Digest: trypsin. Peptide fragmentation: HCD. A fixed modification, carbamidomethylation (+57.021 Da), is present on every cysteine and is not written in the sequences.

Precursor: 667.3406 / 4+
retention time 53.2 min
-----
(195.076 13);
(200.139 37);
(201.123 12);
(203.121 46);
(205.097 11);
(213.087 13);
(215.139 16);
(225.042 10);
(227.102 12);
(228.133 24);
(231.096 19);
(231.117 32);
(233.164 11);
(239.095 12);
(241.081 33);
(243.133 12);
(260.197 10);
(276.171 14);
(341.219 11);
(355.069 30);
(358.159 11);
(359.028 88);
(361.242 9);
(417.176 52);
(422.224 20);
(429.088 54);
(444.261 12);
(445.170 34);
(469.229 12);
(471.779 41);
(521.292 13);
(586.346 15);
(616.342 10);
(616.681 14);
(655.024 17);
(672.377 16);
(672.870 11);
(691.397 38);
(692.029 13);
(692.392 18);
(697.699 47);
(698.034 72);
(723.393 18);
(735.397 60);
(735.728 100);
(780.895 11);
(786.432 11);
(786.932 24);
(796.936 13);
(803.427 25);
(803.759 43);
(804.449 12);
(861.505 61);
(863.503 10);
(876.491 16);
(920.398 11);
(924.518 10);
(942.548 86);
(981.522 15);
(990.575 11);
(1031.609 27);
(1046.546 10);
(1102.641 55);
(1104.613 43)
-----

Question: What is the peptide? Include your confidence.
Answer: EEGFIEDFKVEGDTKPELELTLK
Assignment confidence: confident

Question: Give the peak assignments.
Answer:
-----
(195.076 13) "none";
(200.139 37) "none";
(201.123 12) "none";
(203.121 46) "none";
(205.097 11) "none";
(213.087 13) "none";
(215.139 16) "none";
(225.042 10) "none";
(227.102 12) "none";
(228.133 24) "none";
(231.096 19) "a_2+";
(231.117 32) "none";
(233.164 11) "none";
(239.095 12) "none";
(241.081 33) "b_2-H2O+";
(243.133 12) "none";
(260.197 10) "y_2+";
(276.171 14) "none";
(341.219 11) "none";
(355.069 30) "none";
(358.159 11) "int(IED)";
(359.028 88) "none";
(361.242 9) "y_3+";
(417.176 52) "none";
(422.224 20) "none";
(429.088 54) "none";
(444.261 12) "none";
(445.170 34) "b_4-H2O+";
(469.229 12) "int(PELE)";
(471.779 41) "y_8++";
(521.292 13) "none";
(586.346 15) "y_10++";
(616.342 10) "y_16+++";
(616.681 14) "y_16+++ 13C";
(655.024 17) "none";
(672.377 16) "y_12++";
(672.870 11) "none";
(691.397 38) "none";
(692.029 13) "none";
(692.392 18) "none";
(697.699 47) "y_18+++";
(698.034 72) "y_18+++ 13C";
(723.393 18) "none";
(735.397 60) "y_19+++";
(735.728 100) "y_19+++ 13C";
(780.895 11) "none";
(786.432 11) "y_14++";
(786.932 24) "none";
(796.936 13) "none";
(803.427 25) "y_21+++";
(803.759 43) "y_21+++ 13C";
(804.449 12) "none";
(861.505 61) "none";
(863.503 10) "none";
(876.491 16) "none";
(920.398 11) "none";
(924.518 10) "none";
(942.548 86) "y_8+";
(981.522 15) "y_17++";
(990.575 11) "none";
(1031.609 27) "none";
(1046.546 10) "none";
(1102.641 55) "none";
(1104.613 43) "none"
-----

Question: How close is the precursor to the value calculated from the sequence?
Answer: The expected m/z is 667.3416, making the error -1.6 ppm.